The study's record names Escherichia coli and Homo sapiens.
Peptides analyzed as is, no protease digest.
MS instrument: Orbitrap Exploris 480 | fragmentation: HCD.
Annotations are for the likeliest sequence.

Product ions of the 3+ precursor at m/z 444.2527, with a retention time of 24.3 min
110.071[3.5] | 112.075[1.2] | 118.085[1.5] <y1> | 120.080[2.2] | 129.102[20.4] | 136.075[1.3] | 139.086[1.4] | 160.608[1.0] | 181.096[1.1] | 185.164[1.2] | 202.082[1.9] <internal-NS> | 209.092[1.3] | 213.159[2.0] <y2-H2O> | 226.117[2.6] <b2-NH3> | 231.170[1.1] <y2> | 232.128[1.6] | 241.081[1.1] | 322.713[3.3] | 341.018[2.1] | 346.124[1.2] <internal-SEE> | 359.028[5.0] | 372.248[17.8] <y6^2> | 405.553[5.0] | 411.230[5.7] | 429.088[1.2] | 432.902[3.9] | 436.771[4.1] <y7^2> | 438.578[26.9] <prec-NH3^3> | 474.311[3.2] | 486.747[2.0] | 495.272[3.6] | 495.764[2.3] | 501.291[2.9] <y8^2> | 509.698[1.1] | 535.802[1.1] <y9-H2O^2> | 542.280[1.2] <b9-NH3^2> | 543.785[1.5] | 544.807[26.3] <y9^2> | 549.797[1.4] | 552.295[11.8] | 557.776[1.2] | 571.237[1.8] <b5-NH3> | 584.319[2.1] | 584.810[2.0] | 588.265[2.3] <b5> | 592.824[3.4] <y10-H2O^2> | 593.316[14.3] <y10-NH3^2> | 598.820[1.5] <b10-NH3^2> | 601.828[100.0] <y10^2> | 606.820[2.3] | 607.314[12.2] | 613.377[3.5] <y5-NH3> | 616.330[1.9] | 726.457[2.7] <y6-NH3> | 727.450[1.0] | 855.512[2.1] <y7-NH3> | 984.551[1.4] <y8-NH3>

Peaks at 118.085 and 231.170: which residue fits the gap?
With a residue mass of 113.084, leucine or isoleucine (L/I) matches the gap of 113.085.

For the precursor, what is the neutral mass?
1329.736 Da, i.e. (m/z − 1.00728) × 3.

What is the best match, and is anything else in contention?
KNSEELRSRIV (confidence 99%)

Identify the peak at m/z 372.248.
Ion y6^2 is the peak at m/z 372.248: the last 6 residues (LRSRIV), charge 2+.

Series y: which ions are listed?
y1, y2, y6, y7, y8, y9 and y10.

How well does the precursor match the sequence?
The calculated value is m/z 444.2528, and the resulting error is -0.1 ppm.

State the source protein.
Proteasome inhibitor PI31 subunit (PSMF1, Q92530, Homo sapiens), residues 125 to 135.